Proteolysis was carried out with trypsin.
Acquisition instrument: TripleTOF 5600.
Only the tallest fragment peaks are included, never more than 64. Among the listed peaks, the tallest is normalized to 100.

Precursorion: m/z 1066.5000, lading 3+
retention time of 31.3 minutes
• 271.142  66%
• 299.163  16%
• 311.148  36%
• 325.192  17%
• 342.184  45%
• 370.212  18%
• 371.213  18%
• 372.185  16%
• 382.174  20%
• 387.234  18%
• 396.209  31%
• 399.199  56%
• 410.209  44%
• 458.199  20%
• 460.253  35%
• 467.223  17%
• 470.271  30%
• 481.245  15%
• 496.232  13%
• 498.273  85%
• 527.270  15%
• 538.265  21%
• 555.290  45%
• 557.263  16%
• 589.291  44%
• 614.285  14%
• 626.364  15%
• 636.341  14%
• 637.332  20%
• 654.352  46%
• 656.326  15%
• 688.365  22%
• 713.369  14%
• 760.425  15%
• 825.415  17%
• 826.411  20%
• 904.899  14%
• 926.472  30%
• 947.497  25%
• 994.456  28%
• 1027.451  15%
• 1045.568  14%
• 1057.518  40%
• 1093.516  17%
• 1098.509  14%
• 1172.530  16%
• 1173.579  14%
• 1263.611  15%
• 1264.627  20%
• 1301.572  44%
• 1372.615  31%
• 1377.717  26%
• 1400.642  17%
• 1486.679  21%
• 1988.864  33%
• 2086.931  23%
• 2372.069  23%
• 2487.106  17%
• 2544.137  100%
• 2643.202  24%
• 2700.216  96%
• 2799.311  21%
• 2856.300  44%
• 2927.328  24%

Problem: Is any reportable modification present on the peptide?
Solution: No reportable modification.

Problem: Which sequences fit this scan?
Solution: AAQAGVGVGDWVVSIDDANAEDMTHVEAQNK [99%]

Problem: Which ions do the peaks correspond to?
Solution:
2544.14  y23
2700.22  y25
498.27  b6
271.14  b3
399.20  b5
654.35  b8
555.29  b7
342.18  b4
589.29  y5
1301.57  y11
2856.30  y27
1057.52  y9
460.25  y4
1372.62  y12
470.27  a6
926.47  y8
994.46  y18^2
2643.20  y24
2927.33  y28
2086.93  y19
2372.07  y21
688.37  y6
1486.68  y13
538.27  b7-NH3
2799.31  y26
637.33  b8-NH3
826.41  b10
382.17  b5-NH3
825.42  y7
467.22  THVE internal
1093.52  y20^2
2487.11  y22
372.19  y3-NH3
1172.53  y10
481.25  b6-NH3
626.36  a8
636.34  b8-H2O

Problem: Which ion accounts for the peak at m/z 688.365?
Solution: The m/z 688.365 peak is y6, meaning the last 6 residues (VEAQNK), charge 1+.

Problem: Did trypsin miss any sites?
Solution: The peptide contains none.

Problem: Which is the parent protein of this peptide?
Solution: PDZ and LIM domain protein 7 (A0A8C4NPX3), residues 49 to 79 (other genes whose proteins hold it: 7).

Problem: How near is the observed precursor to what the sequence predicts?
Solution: That is an error of +1.6 ppm, since the calculated m/z is 1066.4983.